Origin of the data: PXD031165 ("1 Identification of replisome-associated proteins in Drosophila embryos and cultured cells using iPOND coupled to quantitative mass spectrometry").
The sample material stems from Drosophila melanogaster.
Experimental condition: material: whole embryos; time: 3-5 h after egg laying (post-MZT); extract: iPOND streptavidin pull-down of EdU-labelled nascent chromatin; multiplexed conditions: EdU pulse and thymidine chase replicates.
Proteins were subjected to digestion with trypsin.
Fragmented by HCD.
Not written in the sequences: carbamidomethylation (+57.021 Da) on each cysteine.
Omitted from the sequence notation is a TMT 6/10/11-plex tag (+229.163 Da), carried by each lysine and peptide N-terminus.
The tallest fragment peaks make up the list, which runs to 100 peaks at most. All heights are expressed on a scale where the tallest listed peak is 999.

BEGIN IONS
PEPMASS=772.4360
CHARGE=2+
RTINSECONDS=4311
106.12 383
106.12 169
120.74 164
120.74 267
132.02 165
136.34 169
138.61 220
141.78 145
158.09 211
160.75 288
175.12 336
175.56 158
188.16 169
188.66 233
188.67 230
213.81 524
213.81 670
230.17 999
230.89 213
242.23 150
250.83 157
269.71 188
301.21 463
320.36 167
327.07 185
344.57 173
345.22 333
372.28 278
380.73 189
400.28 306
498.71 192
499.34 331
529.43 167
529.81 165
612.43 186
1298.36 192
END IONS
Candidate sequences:
* AVVLTANADDLGR (confident)
Modifications: only the fixed ones; Matched intensity: 36%; Bonds covered: 6 of 12; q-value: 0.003; Precursor neutral mass: 1542.857 Da; Residues whose order the peaks leave open: T5-D10, L11-G12
Fragment matches: y1-NH3 = 158.09 | y1 = 175.12 | intact tag = 230.17 | b1 = 301.21 | y3 = 345.22 | a2 = 372.28 | b2 = 400.28 | b3 = 499.34 | b4 = 612.43